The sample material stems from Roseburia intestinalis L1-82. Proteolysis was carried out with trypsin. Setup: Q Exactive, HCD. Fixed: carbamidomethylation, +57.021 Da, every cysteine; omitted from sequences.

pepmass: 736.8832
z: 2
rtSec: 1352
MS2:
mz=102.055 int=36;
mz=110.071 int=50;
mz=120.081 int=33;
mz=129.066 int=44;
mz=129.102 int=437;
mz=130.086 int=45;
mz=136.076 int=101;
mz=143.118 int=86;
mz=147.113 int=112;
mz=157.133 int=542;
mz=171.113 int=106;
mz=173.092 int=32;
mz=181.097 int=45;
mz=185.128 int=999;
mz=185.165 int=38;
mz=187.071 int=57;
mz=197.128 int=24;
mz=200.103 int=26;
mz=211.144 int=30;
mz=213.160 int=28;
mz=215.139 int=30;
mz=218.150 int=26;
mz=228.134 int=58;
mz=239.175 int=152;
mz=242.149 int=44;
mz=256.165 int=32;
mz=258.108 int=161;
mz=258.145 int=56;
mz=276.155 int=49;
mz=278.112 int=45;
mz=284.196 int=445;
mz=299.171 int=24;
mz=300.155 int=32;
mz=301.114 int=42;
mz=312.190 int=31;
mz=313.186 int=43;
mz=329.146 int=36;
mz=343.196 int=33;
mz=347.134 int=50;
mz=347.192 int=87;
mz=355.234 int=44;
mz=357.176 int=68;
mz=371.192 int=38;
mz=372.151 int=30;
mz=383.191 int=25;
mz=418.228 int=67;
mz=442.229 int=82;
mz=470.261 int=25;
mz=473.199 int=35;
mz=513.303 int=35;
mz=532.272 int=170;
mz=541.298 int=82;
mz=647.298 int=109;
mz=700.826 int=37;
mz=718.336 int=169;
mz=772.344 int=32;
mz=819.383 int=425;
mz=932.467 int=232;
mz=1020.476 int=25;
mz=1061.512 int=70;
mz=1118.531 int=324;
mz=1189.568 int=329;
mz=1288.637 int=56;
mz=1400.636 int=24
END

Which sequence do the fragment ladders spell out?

The precursor is at m/z 736.8832, its charge is 2+, and its neutral mass is 1471.752 Da.

y ladder (C-terminus first), start = water + proton (19.018):
y1 147.113: +128.095 = K
y2 276.155: +129.042 = E
y3 347.192: +71.037 = A
y4 418.228: +71.036 = A
y5 532.272: +114.044 = N
y6 647.298: +115.026 = D
y7 718.336: +71.038 = A
y8 819.383: +101.047 = T
y9 932.467: +113.084 = L/I
y10 1061.512: +129.045 = E
y11 1118.531: +57.019 = G
y12 1189.568: +71.037 = A
y13 1288.637: +99.069 = V
The gap from the last y ion to the whole peptide (MH+) is 184.12, which corresponds to a mass that would fit A + L/I

Stepping through the b ions from the N-terminus, beginning from a proton (1.007):
b2 185.128: +184.121 = a mass that would fit A + L/I
b3 284.196: +99.068 = V
b4 355.234: +71.038 = A
b(n) 541.298: +186.064 = a mass that would fit W, or A + D, or E + G

Together the steps give [184.121 Da]VAGELTADNAAEK, with each open stretch written as its mass. Read L as L or I.

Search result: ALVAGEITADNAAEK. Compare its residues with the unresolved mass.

184.121 = AL (calculated 184.121)
Calculated mass 1471.752 Da; observed 1471.752 Da.

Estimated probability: 99%
Peaks accounted for: 147.113 [y_1], 276.155 [y_2], 347.192 [y_3], 418.228 [y_4], 532.272 [y_5], 647.298 [y_6], 718.336 [y_7], 819.383 [y_8], 932.467 [y_9], 1061.512 [y_10], 1118.531 [y_11], 1189.568 [y_12], 1288.637 [y_13], 185.128 [b_2], 284.196 [b_3], 355.234 [b_4], 541.298 [b_6], 129.102 [y_1-H2O], 130.086 [y_1-NH3], 258.145 [y_2-H2O], 157.133 [a_2], 513.303 [a_6], 129.066 [internal AG], 143.118 [internal VA-CO], 171.113 [internal VA], 173.092 [internal TA], 185.165 [internal LV-CO], 187.071 [internal GE], 197.128 [internal IT-H2O], 213.160 [internal LV], 215.139 [internal IT], 228.134 [internal VAG], 258.108 [internal AGE], 300.155 [internal GEI], 301.114 [internal ADN], 357.176 [internal VAGE], 371.192 [internal AGEI], 372.151 [internal ADNA], 102.055 [imm(E)]